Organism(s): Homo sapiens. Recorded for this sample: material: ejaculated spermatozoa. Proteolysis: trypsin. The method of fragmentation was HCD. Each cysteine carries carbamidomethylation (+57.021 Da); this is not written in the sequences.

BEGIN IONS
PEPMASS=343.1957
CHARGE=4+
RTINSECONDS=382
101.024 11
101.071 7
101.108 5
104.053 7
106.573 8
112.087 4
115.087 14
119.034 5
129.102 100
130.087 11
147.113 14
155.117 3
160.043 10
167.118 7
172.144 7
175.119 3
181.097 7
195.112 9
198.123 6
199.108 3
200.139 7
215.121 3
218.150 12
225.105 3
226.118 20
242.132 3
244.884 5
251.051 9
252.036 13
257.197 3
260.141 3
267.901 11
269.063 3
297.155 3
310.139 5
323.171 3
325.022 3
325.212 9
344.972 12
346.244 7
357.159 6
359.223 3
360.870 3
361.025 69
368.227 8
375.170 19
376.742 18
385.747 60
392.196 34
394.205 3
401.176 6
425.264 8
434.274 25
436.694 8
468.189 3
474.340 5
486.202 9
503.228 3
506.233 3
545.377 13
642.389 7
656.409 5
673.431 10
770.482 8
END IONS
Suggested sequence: KMDQPPQAKKAK
P(correct): 99%
Mods: none; Molecular formula: C59H104N18O17S; Mass error: -0.8 ppm; Cleavages seen: 10 of 11; Species: Homo sapiens; Neutral mass: 1368.754 Da; Order not shown by the fragments: K1-M2
Peak annotations:
- 129.102: y1-H2O
- 385.747: y7++
- 434.274: y8++
- 375.170: b3
- 147.113: y1
- 545.377: y5
- 218.150: y2
- 130.087: y1-NH3
- 673.431: y6
- 486.202: b4-NH3
- 770.482: y7
- 200.139: y2-H2O
- 104.053: Imm-M
- 346.244: y3
- 101.071: Imm-Q
- 357.159: b3-H2O
- 101.108: a1
- 656.409: y6-NH3
- 474.340: y4
- 503.228: b4
- 297.155: internal-PQA
- 260.141: b2
- 242.132: b2-H2O
- 394.205: internal-PPQA
- 323.171: internal-QPP